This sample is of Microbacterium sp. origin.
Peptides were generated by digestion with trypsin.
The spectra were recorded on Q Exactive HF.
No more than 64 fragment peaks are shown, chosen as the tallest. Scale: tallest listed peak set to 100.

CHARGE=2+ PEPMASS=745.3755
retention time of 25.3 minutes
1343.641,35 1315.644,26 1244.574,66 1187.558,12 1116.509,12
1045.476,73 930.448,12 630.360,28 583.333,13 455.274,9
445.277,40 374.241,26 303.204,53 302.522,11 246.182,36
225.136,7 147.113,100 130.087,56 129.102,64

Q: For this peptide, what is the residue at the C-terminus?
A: Lysine, K.

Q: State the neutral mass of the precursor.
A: 1488.736 Da, where the mass equals 2 times (m/z − 1.00728).

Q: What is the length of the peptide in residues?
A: A total of 14 residues.

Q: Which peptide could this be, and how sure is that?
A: RGQIQSMEDAAGVK
Match confidence: 0.99

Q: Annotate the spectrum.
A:
- y1, 147.113
- b9, 1045.476
- b12, 1244.574
- y1-H2O, 129.102
- y1-NH3, 130.087
- y3, 303.204
- y5, 445.277
- y2, 246.182
- b13, 1343.641
- y13-H2O, 1315.644
- y4, 374.241
- b5, 583.333
- b10, 1116.509
- b8, 930.448
- b11, 1187.558
- b4, 455.274

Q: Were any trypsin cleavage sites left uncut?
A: The missed-cleavage count is 1, with no cut after R1.

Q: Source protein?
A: Elongation factor G (fusA, A0A4Y3QGD4, Microbacterium testaceum), residues 638 to 651; it is shared, with other genes numbering 1.

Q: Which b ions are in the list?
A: b4, b5, b8, b9, b10, b11, b12 and b13.